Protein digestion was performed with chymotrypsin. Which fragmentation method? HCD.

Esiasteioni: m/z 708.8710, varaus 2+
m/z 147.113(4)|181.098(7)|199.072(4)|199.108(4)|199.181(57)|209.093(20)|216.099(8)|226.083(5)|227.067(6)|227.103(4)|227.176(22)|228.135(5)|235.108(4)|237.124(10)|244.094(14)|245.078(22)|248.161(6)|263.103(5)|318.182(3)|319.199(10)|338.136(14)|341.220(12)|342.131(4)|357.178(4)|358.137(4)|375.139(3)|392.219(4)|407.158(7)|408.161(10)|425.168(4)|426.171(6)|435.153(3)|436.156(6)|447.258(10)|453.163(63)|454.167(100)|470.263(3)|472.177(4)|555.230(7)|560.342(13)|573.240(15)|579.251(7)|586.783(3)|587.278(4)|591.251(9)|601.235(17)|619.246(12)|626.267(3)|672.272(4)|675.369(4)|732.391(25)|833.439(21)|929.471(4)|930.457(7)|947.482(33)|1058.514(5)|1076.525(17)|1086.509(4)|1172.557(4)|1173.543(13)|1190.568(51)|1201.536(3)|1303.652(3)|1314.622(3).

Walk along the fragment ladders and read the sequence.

The precursor m/z of 708.8710 at charge 2+ translates to a neutral mass of 1415.727 Da.

y series (read from the C-terminus; start 19.018, water plus a proton):
y1 147.113: +128.095 = K
y2 248.161: +101.048 = T
y3 319.199: +71.038 = A
y4 447.258: +128.059 = Q
y5 560.342: +113.084 = L/I
y6 675.369: +115.027 = D
y7 732.391: +57.022 = G
y8 833.439: +101.048 = T
y9 947.482: +114.043 = N
y10 1076.525: +129.043 = E
y11 1190.568: +114.043 = N
y12 1303.652: +113.084 = L/I
Between the last y ion and the whole peptide (MH+): 113.08 = L/I

b series (read from the N-terminus; start 1.007, a proton):
b2 227.176: +226.169 = maybe L/I + L/I
b3 341.220: +114.044 = N
b4 470.263: +129.043 = E

The sequence assigned to this spectrum is IINENTGDIQATK, and its computed mass is 1415.726 Da. Telling L from I takes more than these masses.

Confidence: 99%
Annotated peaks:
y(1) 147.113
y(2) 248.161
y(3) 319.199
y(4) 447.258
y(5) 560.342
y(6) 675.369
y(7) 732.391
y(8) 833.439
y(9) 947.482
y(10) 1076.525
y(11) 1190.568
y(12) 1303.652
b(2) 227.176
b(3) 341.220
b(4) 470.263
y(9)-18 929.471
y(9)-17 930.457
y(10)-18 1058.514
y(11)-18 1172.557
y(11)-17 1173.543
y(11)-18^2 586.783
y(11)-17^2 587.278
a(2) 199.181
internal NT 216.099
internal NE-18 226.083
internal IN 228.135
internal NE 244.094
internal INE 357.178
internal NEN 358.137